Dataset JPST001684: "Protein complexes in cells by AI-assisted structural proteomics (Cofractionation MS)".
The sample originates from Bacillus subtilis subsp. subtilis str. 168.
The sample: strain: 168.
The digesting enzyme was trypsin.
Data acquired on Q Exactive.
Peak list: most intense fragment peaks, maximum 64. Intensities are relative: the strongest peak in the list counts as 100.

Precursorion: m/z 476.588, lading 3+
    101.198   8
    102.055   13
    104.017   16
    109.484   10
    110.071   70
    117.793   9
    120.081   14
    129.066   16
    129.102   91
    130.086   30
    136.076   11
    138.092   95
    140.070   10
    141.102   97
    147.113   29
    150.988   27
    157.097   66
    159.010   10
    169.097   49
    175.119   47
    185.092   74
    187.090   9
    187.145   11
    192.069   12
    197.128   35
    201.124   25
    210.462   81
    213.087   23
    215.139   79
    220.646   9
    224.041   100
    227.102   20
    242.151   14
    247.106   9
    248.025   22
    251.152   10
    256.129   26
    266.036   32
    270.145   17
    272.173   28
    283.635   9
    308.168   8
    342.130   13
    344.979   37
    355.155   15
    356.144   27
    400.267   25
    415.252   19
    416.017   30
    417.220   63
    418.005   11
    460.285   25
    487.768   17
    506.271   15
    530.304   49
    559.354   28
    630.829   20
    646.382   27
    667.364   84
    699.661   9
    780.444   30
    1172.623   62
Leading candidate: APSPTGHLHIGNAR (confident)
Modified residues: none | Theoretical neutral mass: 1426.7429 Da | Explained intensity: 31% | Bond coverage: 8 of 13 | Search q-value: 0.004 | Protein's organism: Bacillus subtilis | Measured neutral mass: 1426.742 Da | Termini: one end was not made by the enzyme | Order not shown by the fragments: A1-P2, P4-T5, G6-H7, G11-A13
Fragment ions:
    101.198   8 <none>
    102.055   13 <none>
    104.017   16 <none>
    109.484   10 <none>
    110.071   70 <H immonium>
    117.793   9 <none>
    120.081   14 <none>
    129.066   16 <none>
    129.102   91 <none>
    130.086   30 <none>
    136.076   11 <none>
    138.092   95 <none>
    140.070   10 <none>
    141.102   97 <a2>
    147.113   29 <none>
    150.988   27 <none>
    157.097   66 <none>
    159.010   10 <none>
    169.097   49 <b2>
    175.119   47 <y1>
    185.092   74 <none>
    187.090   9 <none>
    187.145   11 <none>
    192.069   12 <none>
    197.128   35 <none>
    201.124   25 <none>
    210.462   81 <none>
    213.087   23 <none>
    215.139   79 <none>
    220.646   9 <none>
    224.041   100 <none>
    227.102   20 <none>
    242.151   14 <none>
    247.106   9 <none>
    248.025   22 <none>
    251.152   10 <none>
    256.129   26 <b3>
    266.036   32 <none>
    270.145   17 <none>
    272.173   28 <none>
    283.635   9 <none>
    308.168   8 <none>
    342.130   13 <none>
    344.979   37 <none>
    355.155   15 <none>
    356.144   27 <none>
    400.267   25 <none>
    415.252   19 <none>
    416.017   30 <none>
    417.220   63 <y4>
    418.005   11 <none>
    460.285   25 <none>
    487.768   17 <y9^2>
    506.271   15 <b10^2>
    530.304   49 <y5>
    559.354   28 <none>
    630.829   20 <none>
    646.382   27 <none>
    667.364   84 <y6>
    699.661   9 <none>
    780.444   30 <y7>
    1172.623   62 <y11>